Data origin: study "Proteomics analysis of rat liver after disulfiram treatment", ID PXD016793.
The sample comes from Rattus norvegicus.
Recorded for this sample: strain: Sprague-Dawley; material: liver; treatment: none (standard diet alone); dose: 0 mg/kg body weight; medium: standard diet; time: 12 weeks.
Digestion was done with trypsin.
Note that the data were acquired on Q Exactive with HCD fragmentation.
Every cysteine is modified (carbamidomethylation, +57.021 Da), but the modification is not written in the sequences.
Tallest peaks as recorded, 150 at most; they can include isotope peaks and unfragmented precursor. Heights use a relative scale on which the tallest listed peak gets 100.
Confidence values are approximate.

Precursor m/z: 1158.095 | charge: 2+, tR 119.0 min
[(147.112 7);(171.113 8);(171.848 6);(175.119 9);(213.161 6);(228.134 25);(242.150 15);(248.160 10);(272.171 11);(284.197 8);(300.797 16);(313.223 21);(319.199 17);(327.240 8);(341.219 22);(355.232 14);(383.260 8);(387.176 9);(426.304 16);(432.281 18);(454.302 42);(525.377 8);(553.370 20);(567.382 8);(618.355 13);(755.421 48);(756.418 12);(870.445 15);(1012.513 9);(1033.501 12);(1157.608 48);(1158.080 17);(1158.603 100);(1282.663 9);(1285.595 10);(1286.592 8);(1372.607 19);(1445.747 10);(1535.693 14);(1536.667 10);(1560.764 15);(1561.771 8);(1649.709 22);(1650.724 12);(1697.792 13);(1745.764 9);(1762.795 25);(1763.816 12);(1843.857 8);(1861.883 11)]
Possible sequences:
  VAGLLVLNYSHDYN[Deamidated]HWLATK 99%
PTMs: deamidation on N14 | Formula: C108H159N27O30 | Backbone bonds with an ion: 17 of 19 | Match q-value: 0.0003 | Protein match: Carbamoyl-phosphate synthase [ammonia], mitochondrial (Cps1, P07756) | Residues: 128-147 | Species: Rattus norvegicus | Observed mass: 2314.175 Da | Order not fixed by the main ion series: V1-A2, H11-D12
Matched peaks: 147.112 y1; 248.160 y2; 319.199 y3; 432.281 y4; 618.355 y5; 755.421 y6; 870.445 y7; 1033.501 y8; 1285.595 y10; 1372.607 y11; 1535.693 y12; 1649.709 y13; 1762.795 y14; 1861.883 y15; 171.113 b2; 228.134 b3; 341.219 b4; 454.302 b5; 553.370 b6; 1282.663 b12; 1445.747 b13; 1560.764 b14; 1745.764 y14-NH3; 1843.857 y15-H2O; 313.223 a4; 426.304 a5; 525.377 a6; 213.161 LV internal; 242.150 AGL internal; 284.197 GLL internal; 355.232 AGLL internal; 756.418 y6 M+1; 1286.592 y10 M+1; 1561.771 b14 M+1; 1650.724 y13 M+1